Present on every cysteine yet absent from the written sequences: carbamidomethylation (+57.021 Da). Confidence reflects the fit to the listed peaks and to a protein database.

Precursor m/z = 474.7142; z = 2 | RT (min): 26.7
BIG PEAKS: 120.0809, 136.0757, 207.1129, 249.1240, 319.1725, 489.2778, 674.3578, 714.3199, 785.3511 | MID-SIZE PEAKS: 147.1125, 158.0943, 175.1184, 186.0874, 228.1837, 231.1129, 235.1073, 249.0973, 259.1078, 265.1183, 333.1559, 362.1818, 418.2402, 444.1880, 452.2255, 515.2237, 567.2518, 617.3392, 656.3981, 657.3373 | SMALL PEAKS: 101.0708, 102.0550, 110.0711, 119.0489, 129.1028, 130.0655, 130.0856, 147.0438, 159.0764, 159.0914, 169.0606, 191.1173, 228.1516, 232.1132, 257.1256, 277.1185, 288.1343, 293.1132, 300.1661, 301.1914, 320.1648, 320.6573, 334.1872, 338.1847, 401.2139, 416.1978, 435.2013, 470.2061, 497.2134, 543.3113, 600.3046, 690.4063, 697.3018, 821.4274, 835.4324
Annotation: 175.12 is y1, 338.18 is y2, 452.23 is y3, 567.25 is y4, 714.32 is y5, 785.35 is y6, 235.11 is b2, 158.09 is y1-NH3, 435.20 is y3-NH3, 207.11 is a2, 120.08 is imm F, 136.08 is imm Y
Top candidate: YAFDNYR (0.99)
Chemical formula: C44H57N11O13
Precursor mass error: +0.1 ppm
Intensity explained: 46%
Backbone bonds with an ion: 6 of 6
Precursor neutral mass: 947.414 Da
Order taken from the database: none

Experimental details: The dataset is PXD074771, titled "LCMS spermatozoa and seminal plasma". The analysed material came from Equus caballus. Recorded for this sample: material: spermatozoa (semen pellet). Cleaved with trypsin. Setup: Q Exactive HF, HCD.